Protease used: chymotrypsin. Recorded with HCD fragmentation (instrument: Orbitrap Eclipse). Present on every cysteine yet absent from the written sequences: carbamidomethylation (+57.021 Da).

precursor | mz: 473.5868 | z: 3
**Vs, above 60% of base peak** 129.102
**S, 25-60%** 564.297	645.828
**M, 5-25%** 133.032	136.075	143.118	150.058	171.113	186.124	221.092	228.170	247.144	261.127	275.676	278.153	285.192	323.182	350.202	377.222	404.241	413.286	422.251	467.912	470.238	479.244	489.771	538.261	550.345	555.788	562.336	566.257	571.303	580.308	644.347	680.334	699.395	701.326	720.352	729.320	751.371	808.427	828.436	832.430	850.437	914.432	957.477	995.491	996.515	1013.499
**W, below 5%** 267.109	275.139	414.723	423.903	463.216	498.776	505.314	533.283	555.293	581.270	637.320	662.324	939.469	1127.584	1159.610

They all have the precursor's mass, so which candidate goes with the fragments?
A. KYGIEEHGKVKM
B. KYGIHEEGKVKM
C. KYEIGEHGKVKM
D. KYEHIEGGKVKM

A (KYGIEEHGKVKM).

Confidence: very strong
Assigned peaks: 136.075 imm. Y | 143.118 internal GI-CO | 150.058 y1 | 171.113 internal GI | 186.124 internal GK | 221.092 internal YG | 228.170 internal KV | 261.127 y2-NH3 | 267.109 internal EH | 275.139 b2-NH3 | 278.153 y2 | 285.192 internal GKV | 323.182 internal HGK | 350.202 y6 2+ | 377.222 y3 | 413.286 internal GKVK | 414.723 y7 2+ | 422.251 internal HGKV | 463.216 internal YGIE | 467.912 parent-NH3 3+ | 470.238 y8-H2O 2+ | 479.244 y8 2+ | 505.314 y4 | 555.293 y10-H2O 2+ | 555.788 y10-NH3 2+ | 562.336 y5 | 564.297 y10 2+ | 571.303 b10 2+ | 637.320 y11-NH3 2+ | 645.828 y11 2+ | 699.395 y6 | 720.352 b6 | 828.436 y7 | 914.432 b8 | 939.469 y8-H2O | 957.477 y8 | 1127.584 y10